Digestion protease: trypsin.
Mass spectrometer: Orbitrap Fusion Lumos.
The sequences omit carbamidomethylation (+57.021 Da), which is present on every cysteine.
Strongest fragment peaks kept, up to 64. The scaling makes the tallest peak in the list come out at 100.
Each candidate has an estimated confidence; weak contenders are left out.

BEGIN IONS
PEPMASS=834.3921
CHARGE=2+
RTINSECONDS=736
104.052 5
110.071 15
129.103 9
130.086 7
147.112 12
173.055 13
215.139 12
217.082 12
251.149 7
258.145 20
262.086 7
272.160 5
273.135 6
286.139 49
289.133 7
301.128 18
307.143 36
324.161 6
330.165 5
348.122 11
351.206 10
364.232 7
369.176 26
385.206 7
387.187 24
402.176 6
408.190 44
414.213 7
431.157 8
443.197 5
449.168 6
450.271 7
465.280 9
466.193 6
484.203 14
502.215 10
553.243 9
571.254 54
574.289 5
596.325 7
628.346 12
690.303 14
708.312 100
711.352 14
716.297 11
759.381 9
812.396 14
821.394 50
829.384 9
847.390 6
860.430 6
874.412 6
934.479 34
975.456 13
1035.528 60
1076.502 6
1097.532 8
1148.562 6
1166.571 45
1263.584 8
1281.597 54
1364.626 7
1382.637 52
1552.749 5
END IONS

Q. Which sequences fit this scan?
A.
1) DGLTDMTLLHYTCK | 99%

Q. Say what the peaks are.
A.
708.31,y5
1035.53,y8
571.25,y4
1281.60,y10
1382.64,y11
821.39,y6
286.14,b3
1166.57,y9
408.19,y3
307.14,y2
934.48,y7
369.18,b4-H2O
387.19,b4
258.15,a3
301.13,int(HY)
110.07,immonium H
484.20,b5-H2O
690.30,y5-H2O
173.06,b2
215.14,int(LT)
147.11,y1
217.08,int(TD)
348.12,int(TDM)
716.30,b7-H2O
502.22,b5
465.28,int(TLLH)
129.10,y1-H2O
553.24,y4-H2O
1097.53,b10
1263.58,y10-H2O
251.15,int(LH)
414.21,int(LHY)
1364.63,y11-H2O
262.09,int(TC)
130.09,y1-NH3
364.23,int(LLH)
289.13,y2-H2O
449.17,int(TDMT)
402.18,int(HYT)
1148.56,y9-H2O
847.39,b8
273.14,int(HY-CO)
1552.75,y13
272.16,int(GLT)
330.17,int(LTD)
104.05,immonium M